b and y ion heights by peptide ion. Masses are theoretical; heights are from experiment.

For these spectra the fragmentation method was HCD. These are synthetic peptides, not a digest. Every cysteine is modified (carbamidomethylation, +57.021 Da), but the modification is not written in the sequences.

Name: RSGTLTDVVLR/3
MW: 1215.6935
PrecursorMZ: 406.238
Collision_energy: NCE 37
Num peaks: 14
175.119 100 y1
244.140 4 b2
288.203 44 y2
301.162 10 b3
308.674 3 b6++
387.271 89 y3
402.210 94 b4
486.340 73 y4
487.287 69 y9++
515.294 44 b5
601.367 61 y5
616.341 4 b6
702.414 20 y6
731.368 48 b7

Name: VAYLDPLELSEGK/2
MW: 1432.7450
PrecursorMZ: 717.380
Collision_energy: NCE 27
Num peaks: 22
147.113 1 y1
171.113 24 b2
204.134 5 y2
333.177 3 y3
334.176 56 b3
420.209 10 y4
436.740 8 y8++
447.260 8 b4
494.253 6 y9++
533.293 9 y5
562.287 16 b5
632.327 13 y11++
662.336 7 y6
667.846 2 y12++
775.420 4 y7
872.472 100 y8
901.467 1 b8
987.499 77 y9
1100.583 34 y10
1101.583 16 b10
1263.647 20 y11
1334.684 6 y12

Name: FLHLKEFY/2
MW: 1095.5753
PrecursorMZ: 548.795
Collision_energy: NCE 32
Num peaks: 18
182.081 39 y1
261.160 8 b2
320.202 1 b5++
329.150 15 y2
384.724 6 b6++
398.219 44 b3
418.719 100 y6++
458.192 2 y3
458.258 11 b7++
475.261 14 y7++
511.303 11 b4
586.287 25 y4
639.398 5 b5
699.371 23 y5
768.440 16 b6
836.430 38 y6
915.509 9 b7
949.514 2 y7

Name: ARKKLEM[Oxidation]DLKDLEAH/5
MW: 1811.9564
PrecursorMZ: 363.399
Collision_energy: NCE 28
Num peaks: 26
156.077 100 y1
227.114 50 y2
228.146 4 b2
242.671 5 b4++
291.837 1 b7+++
299.213 6 b5++
330.180 6 b8+++
356.156 24 y3
356.240 5 b3
356.685 15 y6++
363.735 16 b6++
413.227 8 y7++
437.252 6 b7++
448.915 38 b11+++
469.241 9 y4
470.740 6 y8++
484.335 5 b4
486.610 8 b12+++
494.766 28 b8++
551.308 13 b9++
584.267 12 y5
597.419 2 b5
615.355 5 b10++
672.869 7 b11++
712.362 3 y6
726.462 2 b6

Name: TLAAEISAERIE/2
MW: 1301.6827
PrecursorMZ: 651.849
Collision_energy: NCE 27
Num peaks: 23
148.060 5 y1
215.139 100 b2
261.145 8 y2
286.176 65 b3
357.213 26 b4
409.224 1 y7++
417.246 11 y3
473.746 1 y8++
486.256 26 b5
521.780 12 b10++
544.783 3 y10++
546.288 13 y4
578.322 1 b11++
599.340 7 b6
617.325 21 y5
686.372 4 b7
704.357 68 y6
817.441 39 y7
946.484 27 y8
1017.521 27 y9
1042.553 4 b10
1088.558 47 y10
1155.637 1 b11

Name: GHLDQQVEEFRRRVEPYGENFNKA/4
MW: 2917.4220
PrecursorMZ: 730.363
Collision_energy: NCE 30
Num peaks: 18
195.088 100 b2
218.150 25 y2
308.172 25 b3
332.193 8 y3
423.199 17 b4
627.322 17 b15+++
712.352 8 y12++
722.347 38 y6
776.049 8 b19+++
790.402 4 y13++
814.063 29 b20+++
832.751 17 y20+++
863.086 21 b21+++
871.093 42 y21+++
901.100 54 b22+++
907.427 12 b8
908.788 79 y22+++
1039.484 4 y9

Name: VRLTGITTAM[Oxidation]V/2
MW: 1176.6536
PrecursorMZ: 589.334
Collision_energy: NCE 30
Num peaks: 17
118.086 32 y1
256.177 2 b2
265.122 86 y2
336.159 19 y3
371.235 4 b7++
421.758 4 b8++
437.206 5 y4
457.277 12 b9++
470.309 5 b4
527.330 4 b5
530.795 9 b10++
538.254 7 y5
640.414 43 b6
741.462 25 b7
842.509 32 b8
913.547 100 b9
1060.582 15 b10

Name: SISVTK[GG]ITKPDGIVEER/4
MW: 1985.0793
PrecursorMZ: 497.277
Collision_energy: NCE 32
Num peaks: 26
175.119 25 y1
201.123 48 b2
266.640 13 y4++
288.155 20 b3
304.162 46 y2
358.217 22 b9+++
433.204 83 y3
457.733 24 y8++
488.271 6 b5
500.279 5 y12+++
521.780 20 y9++
532.273 100 y4
533.962 22 y13+++
572.304 21 y10++
585.348 3 b10++
628.846 25 y11++
645.357 8 y5
702.378 32 y6
749.915 23 y12++
800.439 48 y13++
817.405 10 y7
893.489 3 y15++
914.458 80 y8
1042.553 5 y9
1143.600 11 y10
1256.684 7 y11

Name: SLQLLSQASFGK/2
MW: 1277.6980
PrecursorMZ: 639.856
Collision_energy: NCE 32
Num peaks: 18
147.113 5 y1
201.123 40 b2
204.134 18 y2
329.182 65 b3
351.203 20 y3
362.685 2 y7++
419.227 3 y8++
438.235 26 y4
442.266 28 b4
509.272 25 y5
539.798 3 y10++
555.350 5 b5
637.330 15 y6
642.382 2 b6
724.362 100 y7
837.446 90 y8
950.531 70 y9
1078.589 23 y10

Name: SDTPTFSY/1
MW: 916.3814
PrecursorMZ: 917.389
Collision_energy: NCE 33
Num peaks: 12
182.081 9 y1
203.066 22 b2
269.113 43 y2
304.114 44 b3
401.167 9 b4
416.182 33 y3
502.214 20 b5
517.229 9 y4
614.282 100 y5
649.283 6 b6
715.330 11 y6
736.315 7 b7